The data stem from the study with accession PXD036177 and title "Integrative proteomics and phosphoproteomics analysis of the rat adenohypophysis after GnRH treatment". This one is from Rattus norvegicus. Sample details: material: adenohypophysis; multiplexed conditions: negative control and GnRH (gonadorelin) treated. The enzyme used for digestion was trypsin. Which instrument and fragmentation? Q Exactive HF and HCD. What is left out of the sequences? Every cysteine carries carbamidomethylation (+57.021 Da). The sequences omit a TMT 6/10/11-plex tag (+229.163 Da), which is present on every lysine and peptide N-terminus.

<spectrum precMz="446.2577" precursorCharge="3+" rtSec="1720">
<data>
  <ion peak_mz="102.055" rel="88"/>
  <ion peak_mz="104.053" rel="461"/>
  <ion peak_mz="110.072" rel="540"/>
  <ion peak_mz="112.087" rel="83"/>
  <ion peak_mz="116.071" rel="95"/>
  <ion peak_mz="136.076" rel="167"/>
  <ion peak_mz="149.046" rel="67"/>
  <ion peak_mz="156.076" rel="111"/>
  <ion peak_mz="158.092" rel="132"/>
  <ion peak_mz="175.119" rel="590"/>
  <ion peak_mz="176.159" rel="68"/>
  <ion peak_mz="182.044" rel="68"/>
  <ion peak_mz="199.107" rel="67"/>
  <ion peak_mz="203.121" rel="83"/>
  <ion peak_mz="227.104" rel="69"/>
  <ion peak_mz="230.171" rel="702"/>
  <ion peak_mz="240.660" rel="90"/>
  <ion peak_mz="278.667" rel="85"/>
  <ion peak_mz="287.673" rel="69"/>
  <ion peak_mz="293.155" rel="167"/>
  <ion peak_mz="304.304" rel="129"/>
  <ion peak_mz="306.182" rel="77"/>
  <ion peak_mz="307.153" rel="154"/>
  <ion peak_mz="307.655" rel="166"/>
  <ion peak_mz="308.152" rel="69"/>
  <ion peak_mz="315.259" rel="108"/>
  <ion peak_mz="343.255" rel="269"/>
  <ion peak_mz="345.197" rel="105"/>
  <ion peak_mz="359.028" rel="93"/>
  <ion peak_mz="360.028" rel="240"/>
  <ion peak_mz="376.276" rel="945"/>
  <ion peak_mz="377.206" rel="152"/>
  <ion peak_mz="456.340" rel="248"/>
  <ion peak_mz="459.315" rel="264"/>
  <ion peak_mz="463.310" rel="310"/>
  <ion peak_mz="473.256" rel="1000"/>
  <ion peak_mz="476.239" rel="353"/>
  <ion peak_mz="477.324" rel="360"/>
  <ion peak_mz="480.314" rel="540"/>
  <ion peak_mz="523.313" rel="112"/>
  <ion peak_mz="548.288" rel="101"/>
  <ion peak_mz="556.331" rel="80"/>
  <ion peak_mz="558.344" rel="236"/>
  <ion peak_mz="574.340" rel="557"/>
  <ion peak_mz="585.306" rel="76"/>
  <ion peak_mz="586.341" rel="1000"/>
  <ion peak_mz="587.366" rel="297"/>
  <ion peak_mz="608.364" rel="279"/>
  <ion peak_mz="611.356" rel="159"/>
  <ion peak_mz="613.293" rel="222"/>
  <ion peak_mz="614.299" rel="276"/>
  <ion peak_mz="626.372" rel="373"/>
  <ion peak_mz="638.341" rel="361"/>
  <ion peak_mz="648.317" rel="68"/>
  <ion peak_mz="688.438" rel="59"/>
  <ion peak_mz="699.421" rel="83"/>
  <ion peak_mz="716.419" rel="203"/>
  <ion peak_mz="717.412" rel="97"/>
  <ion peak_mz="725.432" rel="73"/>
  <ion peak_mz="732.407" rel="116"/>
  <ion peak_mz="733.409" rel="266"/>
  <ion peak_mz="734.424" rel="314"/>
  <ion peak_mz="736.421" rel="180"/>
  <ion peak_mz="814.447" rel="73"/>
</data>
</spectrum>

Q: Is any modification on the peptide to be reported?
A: Yes (oxidation on M6).

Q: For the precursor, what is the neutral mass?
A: Result 1335.751 Da; calc: (m/z − 1.00728) × 3.

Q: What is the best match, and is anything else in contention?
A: DQLIDM(ox)K [high]

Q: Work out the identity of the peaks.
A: Imm-M (104.053), cleaved tag (230.171), b1+ (345.197), y1+ (376.276), y2-CH4SO+ (459.315), b2+ (473.256), y2+ (523.313), a3+ (558.344), y3-CH4SO+ (574.340), b3+ (586.341), y3+ (638.341), b4+ (699.421), y4-H2O+ (733.409), b5+ (814.447)